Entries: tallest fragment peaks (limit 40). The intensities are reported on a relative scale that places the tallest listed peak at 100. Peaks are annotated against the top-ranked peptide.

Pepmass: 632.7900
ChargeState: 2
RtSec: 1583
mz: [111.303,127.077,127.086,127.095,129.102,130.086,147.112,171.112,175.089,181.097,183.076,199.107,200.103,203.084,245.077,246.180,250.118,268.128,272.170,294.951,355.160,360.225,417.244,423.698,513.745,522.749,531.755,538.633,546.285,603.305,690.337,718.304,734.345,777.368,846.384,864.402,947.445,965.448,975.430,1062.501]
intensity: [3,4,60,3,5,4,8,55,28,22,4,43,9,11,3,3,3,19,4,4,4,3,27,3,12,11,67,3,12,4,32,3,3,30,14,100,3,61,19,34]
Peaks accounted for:
  147.112 y1
  246.180 y2
  360.225 y3
  417.244 y4
  546.285 y5
  690.337 y7
  777.368 y8
  864.402 y9
  965.448 y10
  1062.501 y11
  531.755 y11++
  203.084 b2
  129.102 y1-H2O
  130.086 y1-NH3
  846.384 y9-H2O
  423.698 y9-H2O++
  947.445 y10-H2O
  522.749 y11-H2O++
  175.089 a2
  171.112 internal PT-CO
  181.097 internal PT-H2O
  199.107 internal PT
Peptide: AMPTSSGSEGNVK (secure, 99%)
Chemical formula: C50H85N15O21S | Calculated monoisotopic mass: 1263.5765 Da | Share of listed intensity explained: 78% | Source protein: Caspase-1 (CASP1, P29466) | Location: 122-134 | Order taken from the database: A1-M2, G7-S8

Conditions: Organism(s): Homo sapiens. Fragmentation | HCD.